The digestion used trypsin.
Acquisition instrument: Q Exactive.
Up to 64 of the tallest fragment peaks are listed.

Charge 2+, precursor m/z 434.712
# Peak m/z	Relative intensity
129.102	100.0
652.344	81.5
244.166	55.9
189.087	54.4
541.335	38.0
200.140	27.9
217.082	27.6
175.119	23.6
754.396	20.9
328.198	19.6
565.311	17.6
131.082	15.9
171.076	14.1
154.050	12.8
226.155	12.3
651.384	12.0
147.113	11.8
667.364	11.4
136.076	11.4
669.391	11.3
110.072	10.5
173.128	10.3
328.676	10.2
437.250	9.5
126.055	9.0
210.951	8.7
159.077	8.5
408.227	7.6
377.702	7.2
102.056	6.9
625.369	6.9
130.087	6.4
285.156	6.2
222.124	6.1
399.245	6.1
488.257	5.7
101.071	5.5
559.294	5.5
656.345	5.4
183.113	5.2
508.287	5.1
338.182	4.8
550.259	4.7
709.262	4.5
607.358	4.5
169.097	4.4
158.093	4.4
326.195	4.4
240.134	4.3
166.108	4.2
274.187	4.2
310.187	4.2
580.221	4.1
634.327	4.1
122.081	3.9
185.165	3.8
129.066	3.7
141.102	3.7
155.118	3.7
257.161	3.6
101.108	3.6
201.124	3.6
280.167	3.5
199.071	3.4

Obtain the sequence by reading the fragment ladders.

Charge 2+ and m/z 434.712 put the neutral mass of the precursor at 867.409 Da.

Take water plus a proton (19.018) as the start and read the y series from the C-terminus:
y1 175.119: +156.101 = R
y2 274.187: +99.068 = V
y3 437.250: +163.063 = Y
y4 508.287: +71.037 = A
y5 565.311: +57.024 = G
y6 652.344: +87.033 = S
The gap from the last y ion to the whole peptide (MH+) is 216.07, which corresponds to maybe D + T, or E + S; order not shown

Reading, N- to C-terminus: (216.07 Da)SGAYVR (unresolved stretches are given as masses).

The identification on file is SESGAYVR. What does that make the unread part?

Gap 216.07 -> SE (216.075)
Total: 867.409 Da calculated, 867.409 Da from the precursor.

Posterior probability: 0.99
Labelled peaks: 102.056 -> imm E; 136.076 -> imm Y; 158.093 -> y1-NH3; 175.119 -> y1; 189.087 -> a2; 199.071 -> b2-H2O; 217.082 -> b2; 257.161 -> y2-NH3; 274.187 -> y2; 437.250 -> y3; 508.287 -> y4; 565.311 -> y5; 634.327 -> y6-H2O; 652.344 -> y6